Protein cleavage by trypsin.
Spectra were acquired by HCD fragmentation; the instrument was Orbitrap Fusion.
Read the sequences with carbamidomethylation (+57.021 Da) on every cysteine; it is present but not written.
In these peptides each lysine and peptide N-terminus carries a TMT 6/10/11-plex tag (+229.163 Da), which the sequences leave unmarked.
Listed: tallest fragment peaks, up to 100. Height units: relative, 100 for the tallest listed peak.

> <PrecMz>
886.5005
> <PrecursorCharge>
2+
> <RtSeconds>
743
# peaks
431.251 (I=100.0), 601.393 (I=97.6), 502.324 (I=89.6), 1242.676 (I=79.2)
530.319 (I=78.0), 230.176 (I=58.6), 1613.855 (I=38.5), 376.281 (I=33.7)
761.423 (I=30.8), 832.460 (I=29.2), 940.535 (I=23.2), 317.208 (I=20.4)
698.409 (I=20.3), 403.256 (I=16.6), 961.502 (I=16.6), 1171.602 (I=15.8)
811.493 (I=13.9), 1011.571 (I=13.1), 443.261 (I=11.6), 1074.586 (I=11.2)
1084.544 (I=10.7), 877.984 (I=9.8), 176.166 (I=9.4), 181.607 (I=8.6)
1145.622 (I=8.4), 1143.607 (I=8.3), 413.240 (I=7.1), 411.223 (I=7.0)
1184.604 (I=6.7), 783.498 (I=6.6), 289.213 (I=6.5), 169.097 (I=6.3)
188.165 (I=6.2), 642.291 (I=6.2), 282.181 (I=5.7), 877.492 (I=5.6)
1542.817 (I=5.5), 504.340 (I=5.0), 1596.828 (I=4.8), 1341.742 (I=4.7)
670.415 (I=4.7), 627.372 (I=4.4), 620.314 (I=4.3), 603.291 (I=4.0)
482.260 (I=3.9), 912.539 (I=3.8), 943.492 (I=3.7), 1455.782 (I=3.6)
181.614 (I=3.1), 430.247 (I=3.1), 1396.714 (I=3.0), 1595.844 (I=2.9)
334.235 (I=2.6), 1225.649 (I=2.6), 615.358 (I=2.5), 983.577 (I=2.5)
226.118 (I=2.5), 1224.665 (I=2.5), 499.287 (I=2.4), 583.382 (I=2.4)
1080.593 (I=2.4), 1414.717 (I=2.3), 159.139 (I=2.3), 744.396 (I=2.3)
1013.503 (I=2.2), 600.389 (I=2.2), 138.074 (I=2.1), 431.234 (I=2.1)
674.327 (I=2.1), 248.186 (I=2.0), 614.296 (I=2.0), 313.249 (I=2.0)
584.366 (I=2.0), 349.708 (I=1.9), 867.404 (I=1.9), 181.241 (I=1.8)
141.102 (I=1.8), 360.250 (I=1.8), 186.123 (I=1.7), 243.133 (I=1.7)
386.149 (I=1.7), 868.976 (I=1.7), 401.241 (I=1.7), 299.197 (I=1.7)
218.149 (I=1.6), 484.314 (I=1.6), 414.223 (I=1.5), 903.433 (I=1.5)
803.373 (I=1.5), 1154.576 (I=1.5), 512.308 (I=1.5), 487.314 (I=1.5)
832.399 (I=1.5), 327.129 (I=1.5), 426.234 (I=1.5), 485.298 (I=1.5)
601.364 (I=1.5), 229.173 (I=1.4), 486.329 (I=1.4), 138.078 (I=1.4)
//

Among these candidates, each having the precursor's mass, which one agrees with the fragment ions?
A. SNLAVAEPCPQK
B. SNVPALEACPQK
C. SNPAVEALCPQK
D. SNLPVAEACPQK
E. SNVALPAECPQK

Which one? B, SNVPALEACPQK. Matched fragment ions of the b and y series: 12 for A, 21 for B, 13 for C, 15 for D and 15 for E.

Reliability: 99%
Labelled peaks: PA-CO internal 141.102, PA internal 169.097, PQ internal 226.118, LE internal 243.133, PAL internal 282.181, a1 289.213, b1 317.208, y1 376.281, CPQ internal 386.149, a2 403.256, PALE internal 411.223, b2-H2O 413.240, b2-NH3 414.223, b2 431.251, PALEA internal 482.260, y2-H2O 486.329, y2-NH3 487.314, a3 502.324, y2 504.340, b3-H2O 512.308, b3 530.319, y3-H2O 583.382, y3-NH3 584.366, y3 601.393, b4 627.372, a5 670.415, b5 698.409, y4-NH3 744.396, y4 761.423, a6 783.498, b6 811.493, y5 832.460, precursor-H2O++ 877.492, precursor-NH3++ 877.984, a7 912.539, b7 940.535, y6-H2O 943.492, y6 961.502, a8 983.577, b8 1011.571, y7 1074.586, a9 1143.607, y8 1145.622, b9-NH3 1154.576, b9 1171.602, y9-H2O 1224.665, y9-NH3 1225.649, y9 1242.676, y10 1341.742, b11 1396.714, y11 1455.782